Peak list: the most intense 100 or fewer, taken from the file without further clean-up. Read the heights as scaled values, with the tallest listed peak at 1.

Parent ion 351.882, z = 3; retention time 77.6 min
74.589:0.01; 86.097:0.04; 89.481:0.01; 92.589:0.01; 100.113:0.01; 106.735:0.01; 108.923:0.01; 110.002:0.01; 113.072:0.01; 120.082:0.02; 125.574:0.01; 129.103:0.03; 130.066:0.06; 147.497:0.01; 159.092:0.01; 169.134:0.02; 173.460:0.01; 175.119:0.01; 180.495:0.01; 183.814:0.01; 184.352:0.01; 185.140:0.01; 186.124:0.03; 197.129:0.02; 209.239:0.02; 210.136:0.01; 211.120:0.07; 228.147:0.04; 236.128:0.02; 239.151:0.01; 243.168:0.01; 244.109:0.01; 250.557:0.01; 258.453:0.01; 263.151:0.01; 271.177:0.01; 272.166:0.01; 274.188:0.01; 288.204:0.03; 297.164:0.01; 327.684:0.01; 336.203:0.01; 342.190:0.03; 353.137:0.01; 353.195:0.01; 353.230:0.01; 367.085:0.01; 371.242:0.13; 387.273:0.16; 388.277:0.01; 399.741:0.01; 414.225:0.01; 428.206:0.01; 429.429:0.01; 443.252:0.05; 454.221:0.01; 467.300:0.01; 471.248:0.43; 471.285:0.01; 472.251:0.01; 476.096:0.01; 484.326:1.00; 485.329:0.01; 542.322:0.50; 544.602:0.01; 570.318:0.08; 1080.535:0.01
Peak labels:
| m/z | ion |
|---|---|
| 288.20 | y2 |
| 387.27 | y3 |
| 484.33 | y4 |
| 228.15 | b2 |
| 414.23 | b3 |
| 471.25 | b4 |
| 236.13 | b4²⁺ |
| 570.32 | b5 |
| 271.18 | y2-NH3 |
| 467.30 | y4-NH3 |
| 210.14 | b2-H2O |
| 211.12 | b2-NH3 |
| 454.22 | b4-NH3 |
| 443.25 | a4 |
| 542.32 | a5 |
| 169.13 | int VP-CO |
| 197.13 | int VP |
| 244.11 | int WG |
| 353.23 | int PVR |
| 86.10 | immonium L/I |
| 159.09 | immonium W |
| 388.28 | y3 iso1 |
| 472.25 | b4 iso1 |
| 485.33 | y4 iso1 |
Shortlist:
* ARWGVPVRL - 0.99
Modified residues: none; Molecular formula: C49H80N16O10; Calculated mass: 1052.6243 Da

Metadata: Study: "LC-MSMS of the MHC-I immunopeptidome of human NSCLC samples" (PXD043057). Organism(s): Homo sapiens. Prep note: protease digestion skipped. Spectra were acquired on orbitrap.